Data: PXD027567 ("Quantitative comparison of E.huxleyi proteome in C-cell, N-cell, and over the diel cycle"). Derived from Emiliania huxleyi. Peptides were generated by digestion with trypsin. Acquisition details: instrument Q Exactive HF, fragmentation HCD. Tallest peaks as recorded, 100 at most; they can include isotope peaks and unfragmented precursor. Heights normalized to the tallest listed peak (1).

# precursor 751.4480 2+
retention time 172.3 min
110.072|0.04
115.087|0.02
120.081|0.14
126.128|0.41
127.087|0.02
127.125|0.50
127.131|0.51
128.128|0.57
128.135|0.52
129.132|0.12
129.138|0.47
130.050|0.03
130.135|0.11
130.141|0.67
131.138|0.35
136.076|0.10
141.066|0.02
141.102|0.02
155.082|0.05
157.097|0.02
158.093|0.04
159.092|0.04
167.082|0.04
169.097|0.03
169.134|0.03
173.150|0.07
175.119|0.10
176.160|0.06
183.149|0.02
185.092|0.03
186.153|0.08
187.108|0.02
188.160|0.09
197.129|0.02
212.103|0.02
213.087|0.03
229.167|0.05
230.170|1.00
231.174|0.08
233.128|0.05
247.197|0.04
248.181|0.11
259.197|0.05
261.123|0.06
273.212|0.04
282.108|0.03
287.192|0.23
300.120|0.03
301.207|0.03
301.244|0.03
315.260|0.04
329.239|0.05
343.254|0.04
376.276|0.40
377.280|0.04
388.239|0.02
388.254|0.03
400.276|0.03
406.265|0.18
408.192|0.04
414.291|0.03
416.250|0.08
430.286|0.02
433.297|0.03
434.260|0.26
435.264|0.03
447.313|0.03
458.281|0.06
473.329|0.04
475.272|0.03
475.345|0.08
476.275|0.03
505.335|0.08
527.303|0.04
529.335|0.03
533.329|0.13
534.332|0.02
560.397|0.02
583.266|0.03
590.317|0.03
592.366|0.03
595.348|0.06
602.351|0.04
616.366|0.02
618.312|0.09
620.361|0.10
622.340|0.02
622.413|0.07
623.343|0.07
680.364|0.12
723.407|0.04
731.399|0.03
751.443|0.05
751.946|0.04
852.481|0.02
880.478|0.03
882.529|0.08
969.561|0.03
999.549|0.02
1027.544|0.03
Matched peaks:
* 376.276 = y1 +K[TMT6plex]
* 475.345 = y2 +V
* 622.413 = y3 +F
* 882.529 = y5 +PY
* 969.561 = y6 +S
* 287.192 = b1 +[TMT6plex]-G
* 434.260 = b2 +F
* 533.329 = b3 +V
* 620.361 = b4 +S
* 880.478 = b6 +PY
* 1027.544 = b7 +F
* 416.250 = b2-H2O
* 602.351 = b4-H2O
* 259.197 = a1
* 406.265 = a2
* 505.335 = a3
* 592.366 = a4
* 852.481 = a6
* 999.549 = a7
* 751.443 = precursor++
* 408.192 = internal-PYF
* 120.081 = imm. F
* 136.076 = imm. Y
* 230.170 = whole tag
* 126.128 = reporter ion
* 127.125 = reporter ion
* 127.131 = reporter ion
* 128.128 = reporter ion
* 128.135 = reporter ion
* 129.132 = reporter ion
* 129.138 = reporter ion
* 130.135 = reporter ion
* 130.141 = reporter ion
* 131.138 = reporter ion
* 231.174 = whole tag 13C
* 377.280 = y1 13C
* 435.264 = b2 13C
* 534.332 = b3 13C
* 751.946 = precursor++ 13C
Ranked matches:
- [TMT6plex]-GFVSPYFVK[TMT6plex] (confident)
Molecular formula: C69[13C]8H114N12[15N]2O16
Error: +4.5 ppm
Share of listed intensity explained: 76%
Bond coverage: 7 of 8
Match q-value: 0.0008
Order not shown by the fragments: P5-Y6